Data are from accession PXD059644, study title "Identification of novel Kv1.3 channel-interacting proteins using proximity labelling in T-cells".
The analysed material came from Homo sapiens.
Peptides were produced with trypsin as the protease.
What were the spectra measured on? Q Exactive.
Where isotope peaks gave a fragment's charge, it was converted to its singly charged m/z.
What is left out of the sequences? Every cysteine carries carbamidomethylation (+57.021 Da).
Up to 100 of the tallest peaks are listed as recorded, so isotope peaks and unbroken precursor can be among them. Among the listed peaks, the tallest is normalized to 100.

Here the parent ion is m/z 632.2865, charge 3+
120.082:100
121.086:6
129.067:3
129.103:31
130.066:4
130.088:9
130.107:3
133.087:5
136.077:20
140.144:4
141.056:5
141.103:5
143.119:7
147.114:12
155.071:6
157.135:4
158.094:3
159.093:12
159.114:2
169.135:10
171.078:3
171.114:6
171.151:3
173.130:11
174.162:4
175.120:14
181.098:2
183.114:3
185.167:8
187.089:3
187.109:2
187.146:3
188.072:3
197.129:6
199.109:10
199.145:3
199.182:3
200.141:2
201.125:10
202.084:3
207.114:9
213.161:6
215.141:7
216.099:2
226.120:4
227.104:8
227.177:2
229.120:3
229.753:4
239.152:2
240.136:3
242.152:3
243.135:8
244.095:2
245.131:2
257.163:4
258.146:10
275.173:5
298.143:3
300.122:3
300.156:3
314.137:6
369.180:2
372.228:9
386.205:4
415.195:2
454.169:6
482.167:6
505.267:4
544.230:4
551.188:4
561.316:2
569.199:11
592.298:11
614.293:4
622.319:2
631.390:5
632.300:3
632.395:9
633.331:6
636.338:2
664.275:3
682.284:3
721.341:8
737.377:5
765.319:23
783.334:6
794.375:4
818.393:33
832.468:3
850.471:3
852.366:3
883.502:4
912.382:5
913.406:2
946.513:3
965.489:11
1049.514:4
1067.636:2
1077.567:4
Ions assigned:
m/z 147.114: y1
m/z 275.173: y2
m/z 505.267: y4
m/z 592.298: y5
m/z 721.341: y6
m/z 818.393: y7
m/z 482.167: b4
m/z 569.199: b5
m/z 682.284: b6
m/z 783.334: b7
m/z 129.103: y1-H2O
m/z 130.088: y1-NH3
m/z 257.163: y2-H2O
m/z 258.146: y2-NH3
m/z 386.205: y3-H2O
m/z 551.188: b5-H2O
m/z 664.275: b6-H2O
m/z 765.319: b7-H2O
m/z 454.169: a4
m/z 314.137: PES internal
m/z 544.230: PESTE internal
m/z 120.082: immonium F
m/z 121.086: immonium F isotope
m/z 130.107: y1-H2O isotope
Call: DDNHSLTFFPESTEQK
Estimated probability: 99%
Modifications: none; Elemental formula: C82H119N21O31; Calculated mass: 1893.8381 Da; Mass error: -0.2 ppm; Share of listed intensity explained: 46%; Bonds covered: 10 of 15; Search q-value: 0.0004; Protein: Centrosomal protein of 97 kDa (CEP97, Q8IW35); Taxon: Homo sapiens; Observed mass: 1893.838 Da; Stretches of unproven order: D1-H4, T13-E14